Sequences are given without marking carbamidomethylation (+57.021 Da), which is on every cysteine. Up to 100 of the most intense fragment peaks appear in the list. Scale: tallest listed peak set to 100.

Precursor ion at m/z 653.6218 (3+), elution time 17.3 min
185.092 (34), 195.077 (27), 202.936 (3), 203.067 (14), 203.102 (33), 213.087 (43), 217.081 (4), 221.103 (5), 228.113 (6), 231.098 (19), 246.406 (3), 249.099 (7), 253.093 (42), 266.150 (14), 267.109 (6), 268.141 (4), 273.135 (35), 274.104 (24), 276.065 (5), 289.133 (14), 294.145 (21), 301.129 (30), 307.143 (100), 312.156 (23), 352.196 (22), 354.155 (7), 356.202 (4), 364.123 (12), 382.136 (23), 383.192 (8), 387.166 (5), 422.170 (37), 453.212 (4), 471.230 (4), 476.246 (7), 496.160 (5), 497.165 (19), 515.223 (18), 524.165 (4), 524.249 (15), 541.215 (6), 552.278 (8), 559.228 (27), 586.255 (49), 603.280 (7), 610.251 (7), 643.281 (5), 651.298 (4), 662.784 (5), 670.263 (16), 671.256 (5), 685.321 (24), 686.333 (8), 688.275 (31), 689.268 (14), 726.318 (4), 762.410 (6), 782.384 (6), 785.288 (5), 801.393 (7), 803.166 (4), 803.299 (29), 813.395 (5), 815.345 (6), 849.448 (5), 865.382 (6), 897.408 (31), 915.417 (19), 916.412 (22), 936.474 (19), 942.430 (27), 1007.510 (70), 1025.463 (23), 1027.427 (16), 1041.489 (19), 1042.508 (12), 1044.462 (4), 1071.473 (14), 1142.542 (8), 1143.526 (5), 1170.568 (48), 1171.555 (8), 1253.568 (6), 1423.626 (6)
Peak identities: 307.14 [y2 +CK], 422.17 [y3 +D], 559.23 [y4 +H], 688.28 [y5 +E], 803.30 [y6 +D], 815.35 [y13++], 231.10 [b2 +ET], 915.42 [b8], 289.13 [y2-H2O], 541.22 [y4-H2O], 670.26 [y5-H2O], 785.29 [y6-H2O], 1027.43 [y8-NH3], 213.09 [b2-H2O], 312.16 [b3-H2O], 383.19 [b4-H2O], 782.38 [b7-H2O], 897.41 [b8-H2O], 1025.46 [b9-H2O], 1253.57 [b11-H2O], 203.10 [a2], 356.20 [int AQR], 364.12 [int DEH-H2O], 382.14 [int DEH], 387.17 [int RDD], 471.23 [int AQRD], 497.17 [int DEHD], 515.22 [int QRDD]
Best hit: ETVAQRDDQLDEHDCK [99%]
Chemical formula: C77H123N25O33S
Calculated monoisotopic mass: 1957.8436 Da
Error: -0.0 ppm
Matched intensity: 43%
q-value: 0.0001
Protein match: Uncharacterized protein (LMXM_23_0080, E9AW08)
Protein positions: 336-351
Observed mass: 1957.844 Da
Likely co-fragmented peptide: HYASSSTQGLTR, 2+, precursor 654.32. Ions: 301.13 [b2], 762.41 [y7], 849.45 [y8], 936.47 [y9], 1007.51 [y10]

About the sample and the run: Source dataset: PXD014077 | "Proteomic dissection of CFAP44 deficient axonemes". The sample was sourced from Leishmania mexicana MHOM/GT/2001/U1103. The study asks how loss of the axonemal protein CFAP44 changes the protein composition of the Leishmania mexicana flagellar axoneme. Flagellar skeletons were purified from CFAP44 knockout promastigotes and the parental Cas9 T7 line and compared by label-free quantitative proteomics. Recorded for this sample: strain: MHOM/GT/2001/U1103 Cas9 T7; material: flagellar skeletons (axonemes) of promastigotes; genotype: parental (Cas9 T7); extract: detergent- and salt-insoluble flagellar skeleton fraction. Digestion enzyme: trypsin. Instrument: Q Exactive (fragmentation by HCD).